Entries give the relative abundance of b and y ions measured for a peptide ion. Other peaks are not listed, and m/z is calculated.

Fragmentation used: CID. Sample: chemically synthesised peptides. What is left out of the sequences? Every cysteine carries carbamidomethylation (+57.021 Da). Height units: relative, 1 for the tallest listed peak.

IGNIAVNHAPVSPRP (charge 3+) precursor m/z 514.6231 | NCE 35
171.113 [0.02] b2
185.116 [0.01] y3 2+
272.172 [0.01] y2
278.166 [0.02] y5 2+
285.156 [0.10] b3
326.692 [0.09] y6 2+
362.211 [0.02] y7 2+
369.224 [0.02] y3
398.240 [0.11] b4
410.227 [0.02] b8 2+
430.741 [0.04] y8 2+
445.746 [0.07] b9 2+
456.257 [0.08] y4
469.277 [0.08] b5
487.762 [0.11] y9 2+
494.272 [0.29] b10 2+
537.296 [0.11] y10 2+
543.806 [0.03] b11 2+
555.325 [0.28] y5
568.345 [0.01] b6
572.815 [1.00] y11 2+
587.322 [0.01] b12 2+
629.357 [0.15] y12 2+
652.378 [0.20] y6
682.388 [0.01] b7
686.378 [0.27] y13 2+
713.899 [0.06] b14 2+
714.889 [0.36] y14 2+
723.415 [0.05] y7
819.447 [0.01] b8
860.474 [0.01] y8
890.484 [0.03] b9
974.517 [0.01] y9
987.537 [0.01] b10
1086.605 [0.01] b11
1144.622 [0.01] y11
1257.706 [0.01] y12
1270.690 [0.01] b13

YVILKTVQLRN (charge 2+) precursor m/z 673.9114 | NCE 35
263.139 [0.27] b2
289.162 [0.03] y2
315.190 [0.01] y5 2+
376.223 [0.31] b3
402.246 [0.07] y3
409.263 [0.01] b7 2+
429.761 [0.10] y7 2+
473.292 [0.01] b8 2+
486.303 [0.12] y8 2+
489.307 [0.11] b4
530.305 [0.15] y4
542.846 [0.28] y9 2+
592.380 [0.08] y10 2+
607.885 [0.53] b10 2+
617.402 [0.21] b5
629.373 [0.29] y5
718.450 [0.09] b6
730.421 [1.00] y6
817.518 [0.04] b7
858.516 [0.70] y7
945.577 [0.04] b8
971.600 [0.33] y8
1058.661 [0.03] b9
1084.684 [0.13] y9
1183.752 [0.01] y10
1214.762 [0.01] b10

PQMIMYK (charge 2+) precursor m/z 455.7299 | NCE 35
147.113 [0.06] y1
226.119 [0.35] b2
277.654 [0.01] y4 2+
310.176 [0.14] y2
343.174 [0.01] y5 2+
357.159 [0.13] b3
407.204 [0.02] y6 2+
441.217 [0.13] y3
470.243 [0.06] b4
554.301 [0.15] y4
601.284 [0.11] b5
685.341 [1.00] y5
764.347 [0.13] b6
813.400 [0.29] y6

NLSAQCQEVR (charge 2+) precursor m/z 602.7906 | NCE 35
175.119 [0.04] y1
228.134 [0.24] b2
274.187 [0.10] y2
315.166 [0.07] b3
386.203 [0.03] b4
403.230 [0.09] y3
410.193 [0.05] y6 2+
445.711 [0.03] y7 2+
489.227 [0.27] y8 2+
514.262 [0.08] b5
531.289 [0.10] y4
545.769 [0.11] y9 2+
674.293 [0.04] b6
691.319 [0.26] y5
802.351 [0.07] b7
819.378 [0.28] y6
890.415 [0.35] y7
931.394 [0.05] b8
977.447 [1.00] y8
1030.462 [0.08] b9
1090.531 [0.01] y9

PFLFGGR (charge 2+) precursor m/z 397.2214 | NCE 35
175.119 [0.01] y1
232.140 [0.01] y2
245.128 [0.48] b2
275.161 [0.01] y5 2+
289.162 [0.13] y3
348.695 [0.01] y6 2+
358.213 [0.21] b3
436.230 [0.43] y4
505.281 [0.04] b4
549.314 [1.00] y5
562.302 [0.01] b5
619.324 [0.01] b6
696.383 [0.18] y6

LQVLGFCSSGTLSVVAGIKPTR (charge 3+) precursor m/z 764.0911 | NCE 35
242.150 [0.11] b2
276.167 [0.01] y2
307.703 [0.01] y5 2+
336.214 [0.01] y6 2+
341.218 [0.14] b3
371.732 [0.01] y7 2+
373.219 [0.01] y3
421.266 [0.01] y8 2+
454.302 [0.06] b4
470.801 [0.01] y9 2+
501.314 [0.02] y4
511.324 [0.02] b5
514.317 [0.01] y10 2+
570.859 [0.01] y11 2+
614.398 [0.01] y5
621.382 [0.01] y12 2+
649.893 [0.06] y13 2+
658.392 [0.05] b6
671.420 [0.02] y6
693.409 [0.07] y14 2+
742.457 [0.02] y7
818.423 [0.08] b7
841.525 [0.01] y8
905.455 [0.01] b8
918.985 [0.60] y18 2+
940.594 [0.01] y9
959.527 [0.01] b19 2+
975.527 [1.00] y19 2+
992.487 [0.01] b9
1027.626 [0.02] y10
1049.508 [0.01] b10
1058.577 [0.01] b21 2+
1089.091 [0.01] y21 2+
1140.710 [0.01] y11
1150.556 [0.01] b11
1241.758 [0.01] y12
1263.640 [0.01] b12
1298.779 [0.01] y13
1350.672 [0.01] b13
1385.811 [0.01] y14
1449.741 [0.01] b14
1472.843 [0.01] y15
1548.809 [0.01] b15
1632.874 [0.01] y16
1676.868 [0.01] b17